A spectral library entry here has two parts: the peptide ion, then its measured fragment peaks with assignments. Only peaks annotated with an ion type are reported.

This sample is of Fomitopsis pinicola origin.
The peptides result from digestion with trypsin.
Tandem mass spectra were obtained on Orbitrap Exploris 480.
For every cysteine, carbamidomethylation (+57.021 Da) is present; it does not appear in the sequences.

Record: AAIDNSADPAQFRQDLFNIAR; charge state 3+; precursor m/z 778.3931
120.081:6 (immonium F)
143.081:8 (b2)
175.119:6 (y1)
201.123:15 (int. ID-CO)
229.119:5 (int. ID)
256.165:3 (b3)
357.177:3 (int. QDL)
733.434:11 (y6)
788.423:100 (y13^2)
845.932:8 (y14^2)
846.440:10 (y14^2+i)
881.456:12 (y15^2)
924.972:13 (y16^2)
981.997:15 (y17^2)
1030.500:3 (y18-H2O^2)
1039.509:24 (y18^2)
1096.047:3 (y19^2)
1096.555:5 (y19^2+i)
Confidence: firm, 99%

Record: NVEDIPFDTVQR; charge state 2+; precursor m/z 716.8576
120.081:6 (immonium F)
175.119:15 (y1)
186.124:58 (a2)
214.119:31 (b2)
343.160:9 (b3)
344.148:6 (int. VED)
458.188:20 (b4)
503.294:12 (y4)
765.383:7 (y6)
845.418:6 (y7-NH3)
862.441:100 (y7)
975.527:13 (y8)
1090.554:15 (y9)
Confidence: firm, 99%

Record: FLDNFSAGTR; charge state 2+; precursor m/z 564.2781
120.081:100 (immonium F)
175.120:42 (y1)
233.166:43 (a2)
261.160:16 (b2)
491.257:35 (y5)
752.369:22 (y7)
867.394:67 (y8)
980.489:16 (y9)
Confidence: firm, 99%